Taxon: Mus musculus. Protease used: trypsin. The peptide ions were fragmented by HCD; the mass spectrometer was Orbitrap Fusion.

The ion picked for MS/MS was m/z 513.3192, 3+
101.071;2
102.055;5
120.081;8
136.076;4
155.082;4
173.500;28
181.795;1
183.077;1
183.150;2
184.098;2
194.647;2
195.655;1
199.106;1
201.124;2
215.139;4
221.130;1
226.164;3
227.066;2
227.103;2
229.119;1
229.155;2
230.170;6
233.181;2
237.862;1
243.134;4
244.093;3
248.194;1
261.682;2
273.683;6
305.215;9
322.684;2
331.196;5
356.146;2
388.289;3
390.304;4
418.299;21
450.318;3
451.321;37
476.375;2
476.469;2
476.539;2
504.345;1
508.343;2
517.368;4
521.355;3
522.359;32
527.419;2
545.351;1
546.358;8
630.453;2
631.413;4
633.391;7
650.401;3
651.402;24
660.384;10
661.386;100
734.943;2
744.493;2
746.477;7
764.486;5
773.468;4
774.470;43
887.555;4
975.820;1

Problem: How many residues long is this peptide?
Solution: It has 8 residues.

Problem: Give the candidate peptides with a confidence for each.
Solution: {"[TMTpro]-LQDLLEAK[TMTpro]": 0.99}

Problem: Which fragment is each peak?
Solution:
451.321: y1
226.164: y1 2+
522.359: y2
261.682: y2 2+
651.402: y3
764.486: y4
418.299: b1
546.358: b2
661.386: b3
774.470: b4
887.555: b5
504.345: y2-H2O
746.477: y4-H2O
390.304: a1
633.391: a3
201.124: int DL-CO
215.139: int LE-CO
229.119: int DL
243.134: int LE
244.093: int QD
101.071: immonium Q
102.055: immonium E
305.215: whole tag

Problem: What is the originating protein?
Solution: Protein CIP2A (Cip2a, Q8BWY9), residues 642 to 649.